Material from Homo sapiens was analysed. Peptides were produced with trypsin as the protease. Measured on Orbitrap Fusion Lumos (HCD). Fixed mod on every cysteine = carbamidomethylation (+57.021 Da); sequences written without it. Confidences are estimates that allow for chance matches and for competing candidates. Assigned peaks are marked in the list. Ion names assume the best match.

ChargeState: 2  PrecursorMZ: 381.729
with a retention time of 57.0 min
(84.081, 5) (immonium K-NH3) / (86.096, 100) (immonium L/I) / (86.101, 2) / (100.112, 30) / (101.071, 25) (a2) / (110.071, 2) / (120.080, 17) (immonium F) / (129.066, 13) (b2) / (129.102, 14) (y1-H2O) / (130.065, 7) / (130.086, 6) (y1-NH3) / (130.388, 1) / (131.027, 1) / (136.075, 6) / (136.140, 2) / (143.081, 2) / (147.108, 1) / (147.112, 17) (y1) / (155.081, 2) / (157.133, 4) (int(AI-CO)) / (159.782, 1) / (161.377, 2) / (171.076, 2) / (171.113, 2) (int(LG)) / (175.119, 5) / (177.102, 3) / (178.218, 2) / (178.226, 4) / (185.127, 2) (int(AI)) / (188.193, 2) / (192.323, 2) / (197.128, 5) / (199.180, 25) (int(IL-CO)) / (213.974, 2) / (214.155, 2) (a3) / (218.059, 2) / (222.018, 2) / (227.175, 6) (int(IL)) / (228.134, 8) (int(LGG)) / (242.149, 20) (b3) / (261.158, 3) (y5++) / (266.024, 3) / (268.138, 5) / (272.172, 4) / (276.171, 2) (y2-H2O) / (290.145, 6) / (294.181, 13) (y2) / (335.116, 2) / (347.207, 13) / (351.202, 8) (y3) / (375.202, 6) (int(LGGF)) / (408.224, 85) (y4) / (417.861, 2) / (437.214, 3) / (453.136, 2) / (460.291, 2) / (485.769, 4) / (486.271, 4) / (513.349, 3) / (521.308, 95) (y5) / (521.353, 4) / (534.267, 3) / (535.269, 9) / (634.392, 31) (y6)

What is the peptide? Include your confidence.
GAILGGFK 98%

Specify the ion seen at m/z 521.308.
The ion y5 gives the peak at m/z 521.308; it corresponds to the last 5 residues (LGGFK), charge 1+.

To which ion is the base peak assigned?
At m/z 86.096 the ion is immonium L/I, which denotes the immonium ion of leucine or isoleucine.

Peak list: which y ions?
y1, y2, y3, y4, y5 and y6.